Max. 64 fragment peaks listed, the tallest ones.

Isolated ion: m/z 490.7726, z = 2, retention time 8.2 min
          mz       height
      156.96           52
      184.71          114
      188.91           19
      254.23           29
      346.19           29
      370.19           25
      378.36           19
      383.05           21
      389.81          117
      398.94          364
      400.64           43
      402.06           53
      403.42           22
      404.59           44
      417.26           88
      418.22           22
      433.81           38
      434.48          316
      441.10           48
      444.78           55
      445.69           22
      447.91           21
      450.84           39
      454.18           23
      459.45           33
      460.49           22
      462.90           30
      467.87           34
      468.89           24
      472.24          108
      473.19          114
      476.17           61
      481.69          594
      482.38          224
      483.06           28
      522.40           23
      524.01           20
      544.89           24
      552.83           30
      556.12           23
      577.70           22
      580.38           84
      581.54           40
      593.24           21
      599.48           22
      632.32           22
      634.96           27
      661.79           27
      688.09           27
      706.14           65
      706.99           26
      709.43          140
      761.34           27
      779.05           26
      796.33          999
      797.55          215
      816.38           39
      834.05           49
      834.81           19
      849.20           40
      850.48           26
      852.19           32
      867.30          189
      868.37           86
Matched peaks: {"796.33": "y7", "481.69": "precursor-H2O++", "398.94": "y7++", "434.48": "y8++", "867.30": "y8", "709.43": "y6", "389.81": "y7-H2O++", "417.26": "y4", "868.37": "y8 isotope", "580.38": "y5", "706.14": "b7", "156.96": "a2", "581.54": "y5 isotope", "816.38": "b8-H2O", "346.19": "y3", "706.99": "b7 isotope", "418.22": "y4 isotope", "383.05": "b4-H2O"}
Candidate: IASEYAAKK
Est. probability: 99%
Modifications: none | Error: -3.3 ppm | Bond coverage: 7 of 8 | Protein match: Cytochrome c7-like domain-containing protein (Defa_16900, A0ABQ0E956) | Position in protein: 126-134 | Residues the ladder does not order: none

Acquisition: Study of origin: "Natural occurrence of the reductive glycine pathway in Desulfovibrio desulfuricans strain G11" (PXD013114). This sample is of Desulfovibrio falkowii origin. The sample: strain: G11 (DSM 7057); material: cells; medium: heterotrophic (acetate/H2/CO2/sulphate); time: late exponential phase. Proteolysis was carried out with trypsin. Note that the data were acquired on LTQ Orbitrap with CID fragmentation. Expect fragment mass errors of up to 0.5 m/z.